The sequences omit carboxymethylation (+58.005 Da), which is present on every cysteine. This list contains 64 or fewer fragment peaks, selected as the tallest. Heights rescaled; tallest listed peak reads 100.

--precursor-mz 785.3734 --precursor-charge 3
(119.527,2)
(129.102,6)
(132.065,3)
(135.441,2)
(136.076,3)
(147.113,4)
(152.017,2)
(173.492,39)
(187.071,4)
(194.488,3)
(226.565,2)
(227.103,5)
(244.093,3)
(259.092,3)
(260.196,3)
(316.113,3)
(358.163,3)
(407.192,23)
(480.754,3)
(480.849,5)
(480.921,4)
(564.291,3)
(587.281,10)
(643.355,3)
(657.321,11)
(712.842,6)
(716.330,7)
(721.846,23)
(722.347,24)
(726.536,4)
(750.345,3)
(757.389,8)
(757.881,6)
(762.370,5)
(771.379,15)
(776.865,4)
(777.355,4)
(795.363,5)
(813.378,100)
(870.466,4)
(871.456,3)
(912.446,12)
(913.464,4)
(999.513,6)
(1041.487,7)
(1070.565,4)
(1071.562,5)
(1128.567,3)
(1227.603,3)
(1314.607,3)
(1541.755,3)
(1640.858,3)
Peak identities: y1 = 147.113; y7 = 587.281; y8 = 716.330; y9 = 813.378; y9++ = 407.192; y10 = 912.446; y11 = 1041.487; b2++ = 129.102; b7 = 757.389; b8 = 870.466; b9 = 999.513; b10 = 1070.565; b11++ = 564.291; b13++ = 657.321; b14++ = 721.846; b15 = 1541.755; b15++ = 771.379; y9-H2O = 795.363; b14-H2O++ = 712.842; b15-H2O++ = 762.370; int(AD) = 187.071; int(PE) = 227.103; int(GGE) = 244.093; int(EE) = 259.092; int(EAD) = 316.113; int(DLE) = 358.163; b14++ isotope = 722.347
Putative peptide: KKGQEADLEAGGEEVPEAN[Ammonia-loss]GSAGK (fair, 65%)
Precursor neutral mass: 2353.098 Da

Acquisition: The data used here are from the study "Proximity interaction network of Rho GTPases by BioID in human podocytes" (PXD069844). Organism of origin: Homo sapiens. BioID proximity labelling in immortalized human podocytes with BirA-tagged RhoA, Rac1 and Cdc42 baits. Baits cover wild-type, nucleotide-free and constitutively active forms to map interactors of each nucleotide state. The sample: material: immortalized podocytes, streptavidin pulldown; treatment: BioID bait Rac1; genotype: nucleotide-free mutant. Digested with trypsin. Spectra were acquired on Orbitrap Fusion.